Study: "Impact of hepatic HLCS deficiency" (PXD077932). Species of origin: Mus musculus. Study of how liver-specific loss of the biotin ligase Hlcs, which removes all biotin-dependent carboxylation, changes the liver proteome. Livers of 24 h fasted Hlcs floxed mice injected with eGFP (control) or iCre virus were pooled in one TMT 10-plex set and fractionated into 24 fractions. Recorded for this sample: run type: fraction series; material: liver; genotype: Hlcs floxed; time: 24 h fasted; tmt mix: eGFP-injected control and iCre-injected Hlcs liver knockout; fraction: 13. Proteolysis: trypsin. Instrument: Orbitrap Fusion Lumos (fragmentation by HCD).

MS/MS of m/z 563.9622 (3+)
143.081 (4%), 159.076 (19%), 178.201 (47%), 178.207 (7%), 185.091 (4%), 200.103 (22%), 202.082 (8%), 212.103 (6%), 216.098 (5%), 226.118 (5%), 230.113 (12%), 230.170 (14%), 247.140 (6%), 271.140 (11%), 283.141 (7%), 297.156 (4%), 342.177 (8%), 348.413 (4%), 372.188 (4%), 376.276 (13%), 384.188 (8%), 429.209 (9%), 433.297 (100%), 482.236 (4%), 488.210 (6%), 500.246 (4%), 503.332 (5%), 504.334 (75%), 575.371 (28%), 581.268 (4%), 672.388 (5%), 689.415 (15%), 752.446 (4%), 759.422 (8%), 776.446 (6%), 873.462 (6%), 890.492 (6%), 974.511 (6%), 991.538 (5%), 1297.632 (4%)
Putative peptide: SAAQAAAQTNSNAAGK(tmt) (very strong, 99%)
Modified residues: a TMT 6/10/11-plex tag on K16
Elemental formula: C65[13C]4H117N22[15N]O26
Theoretical neutral mass: 1688.8645 Da
Cleavages seen: 12 of 15
Protein: SERPINE1 mRNA-binding protein 1 (Serbp1, Q9CY58)
Protein's organism: Mus musculus
Neutral mass: 1688.865 Da
Peak identities: 143.081 internal AA, 159.076 b_2, 200.103 internal AQ, 202.082 internal NS, 212.103 b_3-18, 216.098 internal TN, 230.113 b_3, 230.170 intact tag, 271.140 internal AAQ, 342.177 internal AAQA, 372.188 internal AAQT, 376.276 y_1, 429.209 b_5, 433.297 y_2, 482.236 b_6-18, 500.246 b_6, 504.334 y_3, 575.371 y_4, 672.388 y_5-17, 689.415 y_5, 759.422 y_6-17, 776.446 y_6, 873.462 y_7-17, 890.492 y_7, 974.511 y_8-17, 991.538 y_8